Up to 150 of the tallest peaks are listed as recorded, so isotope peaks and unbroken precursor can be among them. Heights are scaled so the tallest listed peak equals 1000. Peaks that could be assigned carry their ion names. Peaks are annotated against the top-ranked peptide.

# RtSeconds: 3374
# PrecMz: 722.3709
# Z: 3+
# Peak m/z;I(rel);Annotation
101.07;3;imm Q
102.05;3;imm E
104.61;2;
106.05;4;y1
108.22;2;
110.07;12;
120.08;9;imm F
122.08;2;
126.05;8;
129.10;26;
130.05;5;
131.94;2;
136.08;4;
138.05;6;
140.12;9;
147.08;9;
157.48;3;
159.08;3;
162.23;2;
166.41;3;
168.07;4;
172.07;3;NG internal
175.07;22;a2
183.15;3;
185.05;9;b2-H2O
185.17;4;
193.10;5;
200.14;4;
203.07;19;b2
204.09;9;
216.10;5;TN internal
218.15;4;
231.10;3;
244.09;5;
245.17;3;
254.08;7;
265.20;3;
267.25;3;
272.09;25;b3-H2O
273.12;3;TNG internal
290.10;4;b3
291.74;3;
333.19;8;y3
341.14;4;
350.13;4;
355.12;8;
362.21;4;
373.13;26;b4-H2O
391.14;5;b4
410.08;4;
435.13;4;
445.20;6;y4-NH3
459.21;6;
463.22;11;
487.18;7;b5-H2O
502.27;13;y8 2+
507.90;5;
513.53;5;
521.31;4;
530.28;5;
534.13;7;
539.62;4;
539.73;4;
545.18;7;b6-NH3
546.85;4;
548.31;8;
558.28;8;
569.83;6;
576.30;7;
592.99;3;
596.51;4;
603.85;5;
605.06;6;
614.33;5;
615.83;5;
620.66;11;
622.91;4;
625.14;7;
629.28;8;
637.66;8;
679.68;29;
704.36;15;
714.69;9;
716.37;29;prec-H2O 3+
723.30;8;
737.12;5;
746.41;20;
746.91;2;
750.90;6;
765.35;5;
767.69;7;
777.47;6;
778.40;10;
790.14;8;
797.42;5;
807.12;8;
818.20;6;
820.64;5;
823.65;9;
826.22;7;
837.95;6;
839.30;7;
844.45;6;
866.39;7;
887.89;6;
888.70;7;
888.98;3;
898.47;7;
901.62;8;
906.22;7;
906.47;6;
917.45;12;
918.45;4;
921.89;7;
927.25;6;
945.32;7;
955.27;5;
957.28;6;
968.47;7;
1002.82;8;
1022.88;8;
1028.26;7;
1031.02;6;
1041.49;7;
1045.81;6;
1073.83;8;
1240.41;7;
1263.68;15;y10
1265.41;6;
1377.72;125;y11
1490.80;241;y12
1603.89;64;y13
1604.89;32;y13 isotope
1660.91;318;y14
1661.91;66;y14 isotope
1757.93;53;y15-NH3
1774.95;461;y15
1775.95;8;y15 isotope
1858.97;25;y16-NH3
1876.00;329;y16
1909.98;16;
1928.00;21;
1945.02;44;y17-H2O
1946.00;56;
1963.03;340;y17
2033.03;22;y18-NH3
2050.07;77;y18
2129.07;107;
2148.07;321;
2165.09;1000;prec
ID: DSSTNGLINFIKQEREARS, high
Formula: C90H149N29O33
Theoretical neutral mass: 2164.0873 Da
Mass error: +1.7 ppm
Bond coverage: 12 of 18
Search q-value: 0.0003
Protein match: Glucose-6-phosphate isomerase (GPI, Q3ZBD7)
Protein positions: 539-557
Precursor neutral mass: 2164.091 Da
Stretches of unproven order: F10-I11, K12-E16, A17-R18

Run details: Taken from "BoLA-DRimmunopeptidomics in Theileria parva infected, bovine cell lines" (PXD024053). The analysed material came from Bos taurus. Data were acquired on peptides that had not been treated with a protease.